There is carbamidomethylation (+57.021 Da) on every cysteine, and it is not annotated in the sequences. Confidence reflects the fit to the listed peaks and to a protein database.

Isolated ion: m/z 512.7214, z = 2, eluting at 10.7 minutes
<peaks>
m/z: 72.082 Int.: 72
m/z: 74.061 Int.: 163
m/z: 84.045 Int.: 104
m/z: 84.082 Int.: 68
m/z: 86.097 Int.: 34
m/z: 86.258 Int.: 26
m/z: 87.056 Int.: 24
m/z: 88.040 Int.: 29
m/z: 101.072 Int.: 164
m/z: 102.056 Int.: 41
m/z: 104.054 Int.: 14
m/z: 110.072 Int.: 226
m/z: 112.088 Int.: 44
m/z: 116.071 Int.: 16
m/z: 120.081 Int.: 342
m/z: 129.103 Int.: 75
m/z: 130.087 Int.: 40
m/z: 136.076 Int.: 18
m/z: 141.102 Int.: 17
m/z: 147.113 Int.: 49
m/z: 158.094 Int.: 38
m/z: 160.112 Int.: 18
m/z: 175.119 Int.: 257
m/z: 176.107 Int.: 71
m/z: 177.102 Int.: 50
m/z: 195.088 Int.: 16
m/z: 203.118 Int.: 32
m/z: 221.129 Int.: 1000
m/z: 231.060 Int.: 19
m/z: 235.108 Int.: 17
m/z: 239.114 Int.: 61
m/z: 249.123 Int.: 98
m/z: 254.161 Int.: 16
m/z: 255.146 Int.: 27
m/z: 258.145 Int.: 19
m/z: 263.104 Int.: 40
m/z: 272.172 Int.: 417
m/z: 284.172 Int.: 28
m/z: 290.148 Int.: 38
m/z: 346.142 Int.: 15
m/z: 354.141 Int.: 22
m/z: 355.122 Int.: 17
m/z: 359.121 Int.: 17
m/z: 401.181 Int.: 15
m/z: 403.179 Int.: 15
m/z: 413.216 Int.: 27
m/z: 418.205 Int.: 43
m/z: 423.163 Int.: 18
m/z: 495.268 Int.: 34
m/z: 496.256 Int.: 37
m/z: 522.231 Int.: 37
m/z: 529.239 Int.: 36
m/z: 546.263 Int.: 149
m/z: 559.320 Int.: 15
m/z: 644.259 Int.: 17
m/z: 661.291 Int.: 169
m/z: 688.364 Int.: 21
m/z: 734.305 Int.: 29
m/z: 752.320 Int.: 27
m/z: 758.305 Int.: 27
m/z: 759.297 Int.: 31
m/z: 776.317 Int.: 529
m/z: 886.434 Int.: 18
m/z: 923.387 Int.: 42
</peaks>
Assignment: TFDDQQDR
Confidence: 99%
Close rivals: none
Explained intensity: 66%
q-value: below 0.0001
Neutral mass: 1023.428 Da
Interpreted peaks:
- a1, 74.061
- imm. Q-NH3, 84.045
- imm. D, 88.040
- imm. Q, 101.072
- imm. R-NH3, 112.088
- imm. F, 120.081
- y1-NH3, 158.094
- y1, 175.119
- a2, 221.129
- int. DD, 231.060
- int. FD-CO, 235.108
- b2, 249.123
- int. FD, 263.104
- y2, 290.148
- b3-H2O, 346.142
- int. DDQ, 359.121
- y3-NH3, 401.181
- y3, 418.205
- y4-NH3, 529.239
- y4, 546.263
- y5-NH3, 644.259
- y5, 661.291
- y6-H2O, 758.305
- y6-NH3, 759.297
- y6, 776.317
- y7, 923.387

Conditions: The proteins underwent trypsin digestion. Fragmentation: HCD.